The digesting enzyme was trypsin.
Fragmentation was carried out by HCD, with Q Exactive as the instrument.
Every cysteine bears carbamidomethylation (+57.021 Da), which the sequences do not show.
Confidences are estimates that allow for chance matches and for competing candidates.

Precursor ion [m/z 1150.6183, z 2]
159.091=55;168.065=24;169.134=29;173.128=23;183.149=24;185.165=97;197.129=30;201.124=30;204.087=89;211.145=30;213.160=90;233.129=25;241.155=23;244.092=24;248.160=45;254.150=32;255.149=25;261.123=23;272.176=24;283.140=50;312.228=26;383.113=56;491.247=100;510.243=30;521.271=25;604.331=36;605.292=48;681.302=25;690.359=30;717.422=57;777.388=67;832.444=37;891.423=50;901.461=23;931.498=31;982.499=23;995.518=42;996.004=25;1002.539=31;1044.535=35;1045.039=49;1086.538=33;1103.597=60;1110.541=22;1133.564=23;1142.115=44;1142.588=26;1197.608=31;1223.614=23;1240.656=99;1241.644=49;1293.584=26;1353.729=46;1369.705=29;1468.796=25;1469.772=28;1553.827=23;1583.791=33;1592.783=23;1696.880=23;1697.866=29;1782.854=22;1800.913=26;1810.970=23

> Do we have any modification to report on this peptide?
No, nothing to report.

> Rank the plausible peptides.
LVVSTSCSLLHTAVDLINETK
Est. probability: 0.99

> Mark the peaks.
248.160 (y2 +TK), 491.247 (y4 +NE), 604.331 (y5 +I), 717.422 (y6 +L), 832.444 (y7 +D), 931.498 (y8 +V), 1002.539 (y9 +A), 1103.597 (y10 +T), 1240.656 (y11 +H), 1353.729 (y12 +L), 1553.827 (y14 +SL), 1800.913 (y16 +SC), 1044.535 (y19^2 +VST), 213.160 (b2 +LV), 312.228 (b3 +V), 1197.608 (b11), 1369.705 (b13 +TA), 1468.796 (b14 +V), 1583.791 (b15 +D), 1696.880 (b16 +L), 1223.614 (y11-17), 185.165 (a2), 1142.115 (precursor-17^2), 173.128 (int. SL-28), 201.124 (int. SL), 244.092 (int. NE), 1045.039 (y19^2 13C)

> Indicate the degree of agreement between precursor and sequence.
The calculated m/z comes out at 1150.6120, for an error of +5.5 ppm.

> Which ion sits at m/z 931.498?
The peak at m/z 931.498 is y8: the last 8 residues (VDLINETK), charge 1+.

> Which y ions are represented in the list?
y2, y4, y5, y6, y7, y8, y9, y10, y11, y12, y14, y16 and y19.

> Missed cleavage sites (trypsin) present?
No site was missed.